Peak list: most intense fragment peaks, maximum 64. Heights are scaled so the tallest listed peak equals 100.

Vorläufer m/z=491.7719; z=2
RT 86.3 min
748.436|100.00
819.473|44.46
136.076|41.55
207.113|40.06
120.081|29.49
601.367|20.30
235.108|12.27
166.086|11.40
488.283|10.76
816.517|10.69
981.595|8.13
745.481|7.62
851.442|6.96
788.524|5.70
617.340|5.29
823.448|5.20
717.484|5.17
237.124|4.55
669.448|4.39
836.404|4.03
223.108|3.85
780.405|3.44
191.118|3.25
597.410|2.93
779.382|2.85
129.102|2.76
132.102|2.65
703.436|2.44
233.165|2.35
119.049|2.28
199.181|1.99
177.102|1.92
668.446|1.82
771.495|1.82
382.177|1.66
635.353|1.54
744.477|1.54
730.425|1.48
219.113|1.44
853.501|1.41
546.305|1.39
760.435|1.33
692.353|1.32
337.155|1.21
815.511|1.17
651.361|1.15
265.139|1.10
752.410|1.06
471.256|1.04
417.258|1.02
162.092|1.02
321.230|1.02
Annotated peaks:
F immonium: 120.081
y1: 132.102
Y immonium: 136.076
int. AF-CO: 191.118
a2: 207.113
int. AF: 219.113
b2: 235.108
b3: 382.177
int. FLR: 417.258
y4-NH3: 471.256
y4: 488.283
int. FLRE: 546.305
y5: 601.367
b5: 651.361
y6-H2O: 730.425
y6: 748.436
a6: 752.410
b6: 780.405
y7: 819.473
a7: 823.448
b7: 851.442
Candidate peptides:
  YAFLREAL, probability 99%
PTMs: none
Formula: C47H71N11O12
Monoisotopic mass: 981.5284 Da
Intensity explained: 76%
Source protein: Leucine-rich repeat-containing protein 14 (LRRC14, Q15048)
Organism: Homo sapiens

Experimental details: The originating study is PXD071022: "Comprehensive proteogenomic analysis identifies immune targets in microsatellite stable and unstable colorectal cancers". The sample is from Homo sapiens. Conditions of this sample: material: primary tumor tissue (colon); clinical group: colorectal adenocarcinoma; extract: HLA class I peptides (W6/32 immunoprecipitation). Enzyme: none (no digestion step). Instrument used: Orbitrap Ascend.